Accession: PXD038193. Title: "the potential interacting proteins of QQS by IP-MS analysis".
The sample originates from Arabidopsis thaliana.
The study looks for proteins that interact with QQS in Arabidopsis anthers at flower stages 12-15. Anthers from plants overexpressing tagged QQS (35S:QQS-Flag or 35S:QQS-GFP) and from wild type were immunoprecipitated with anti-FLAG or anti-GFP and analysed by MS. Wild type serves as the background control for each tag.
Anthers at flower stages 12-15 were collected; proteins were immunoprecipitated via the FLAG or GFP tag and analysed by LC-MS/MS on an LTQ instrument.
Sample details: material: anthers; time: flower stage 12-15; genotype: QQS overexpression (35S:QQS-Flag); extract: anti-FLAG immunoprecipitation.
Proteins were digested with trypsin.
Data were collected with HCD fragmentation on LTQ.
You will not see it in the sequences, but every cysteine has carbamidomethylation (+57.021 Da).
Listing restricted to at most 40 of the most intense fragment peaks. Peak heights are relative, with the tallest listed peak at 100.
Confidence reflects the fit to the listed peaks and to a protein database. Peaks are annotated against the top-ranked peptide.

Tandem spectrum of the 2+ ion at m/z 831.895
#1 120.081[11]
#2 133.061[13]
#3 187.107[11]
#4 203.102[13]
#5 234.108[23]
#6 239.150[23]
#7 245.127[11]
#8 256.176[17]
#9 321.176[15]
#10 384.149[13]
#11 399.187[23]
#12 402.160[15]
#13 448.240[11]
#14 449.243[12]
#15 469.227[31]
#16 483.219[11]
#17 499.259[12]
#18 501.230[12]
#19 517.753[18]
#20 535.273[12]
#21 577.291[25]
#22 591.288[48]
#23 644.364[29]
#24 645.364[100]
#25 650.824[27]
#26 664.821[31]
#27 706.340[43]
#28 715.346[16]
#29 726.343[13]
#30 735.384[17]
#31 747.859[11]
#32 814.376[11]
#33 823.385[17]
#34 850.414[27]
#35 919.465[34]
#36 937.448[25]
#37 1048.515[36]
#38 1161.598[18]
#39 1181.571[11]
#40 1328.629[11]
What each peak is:
ion	m/z
Imm-F	120.081
y1+	133.061
int TT	203.102
y2+	234.108
b2-NH3+	239.150
int PF	245.127
b2+	256.176
b9++	469.227
b10++	517.753
b11++	591.288
b12++	664.821
b13-H2O++	706.340
b13++	715.346
y6+	726.343
b7+	735.384
prec-NH3++	823.385
b8+	850.414
b9+	937.448
b11+	1181.571
b12+	1328.629
Call: VRPSSAHDSPFFTTN (99%)
Molecular formula: C73H107N21O24; Calculated monoisotopic mass: 1661.7798 Da; Share of listed intensity explained: 49%; Backbone bonds with an ion: 9 of 14; Observed mass: 1661.775 Da; Cleavage: one end was not made by the enzyme